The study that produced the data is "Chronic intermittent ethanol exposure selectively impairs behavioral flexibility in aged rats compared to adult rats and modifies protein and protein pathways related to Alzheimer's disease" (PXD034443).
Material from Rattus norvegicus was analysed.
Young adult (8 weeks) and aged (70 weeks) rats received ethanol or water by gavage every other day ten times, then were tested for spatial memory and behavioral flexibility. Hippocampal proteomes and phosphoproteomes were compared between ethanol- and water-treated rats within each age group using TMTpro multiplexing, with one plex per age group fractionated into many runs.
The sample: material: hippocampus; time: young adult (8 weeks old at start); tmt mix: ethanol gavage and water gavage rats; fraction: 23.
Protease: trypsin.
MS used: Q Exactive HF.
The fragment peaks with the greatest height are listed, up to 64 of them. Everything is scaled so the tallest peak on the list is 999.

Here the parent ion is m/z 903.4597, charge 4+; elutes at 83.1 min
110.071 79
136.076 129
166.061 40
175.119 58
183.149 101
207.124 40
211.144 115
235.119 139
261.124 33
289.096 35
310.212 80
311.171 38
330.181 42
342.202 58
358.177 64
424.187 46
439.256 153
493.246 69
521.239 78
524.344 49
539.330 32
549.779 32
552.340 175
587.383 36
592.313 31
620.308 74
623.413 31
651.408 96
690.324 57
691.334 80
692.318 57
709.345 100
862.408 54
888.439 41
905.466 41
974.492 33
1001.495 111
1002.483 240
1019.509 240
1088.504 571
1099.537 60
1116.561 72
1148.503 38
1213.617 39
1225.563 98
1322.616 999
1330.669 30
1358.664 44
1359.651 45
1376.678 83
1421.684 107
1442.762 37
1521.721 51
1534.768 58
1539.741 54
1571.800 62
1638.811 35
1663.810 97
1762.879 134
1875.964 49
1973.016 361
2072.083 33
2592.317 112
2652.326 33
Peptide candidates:
  QC[+57.0215]IVAHPVNPPYYVPLVELVPHPETAPATMDR, confident, 99%
Monoisotopic mass: 3609.8112 Da
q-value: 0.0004
Taxon: Rattus norvegicus
Measured neutral mass: 3609.810 Da
Stretches of unproven order: Q1-C2, I3-H6, P7-V8, P23-E24, T25-A26, P27-D31
Ion assignments: 1322.616 = y12, 1088.504 = y10, 1973.016 = y18, 1019.509 = b9, 1002.483 = b9-NH3, 552.340 = int(PLVEL), 439.256 = int(PLVE), 235.119 = int(HP), 1762.879 = y16, 136.076 = Y immonium, 211.144 = int(PL), 2592.317 = y23, 1001.495 = b9-H2O, 1421.684 = y13, 183.149 = int(PL-CO), 709.345 = b6, 1225.563 = y11, 1663.810 = y15, 651.408 = int(PLVELV), 1376.678 = b12, 691.334 = b6-H2O, 310.212 = int(VPL), 110.071 = H immonium, 521.239 = int(PPYY), 620.308 = int(PPYYV), 1116.561 = b10, 358.177 = int(PPY), 1099.537 = b10-NH3, 1534.768 = y14, 175.119 = y1, 342.202 = int(LVE), 690.324 = y6, 692.318 = b6-NH3, 862.408 = y8, 1539.741 = b13, 1521.721 = b13-H2O, 1875.964 = y17, 424.187 = int(PYY), 1359.651 = b12-NH3, 1358.664 = b12-H2O, 905.466 = b8, 888.439 = b8-NH3, 207.124 = int(HP-CO), 1213.617 = b11, 311.171 = int(PVN), 289.096 = b2, 1638.811 = b14, 2072.083 = y19, 261.124 = int(PY), 549.779 = b10-H2O²⁺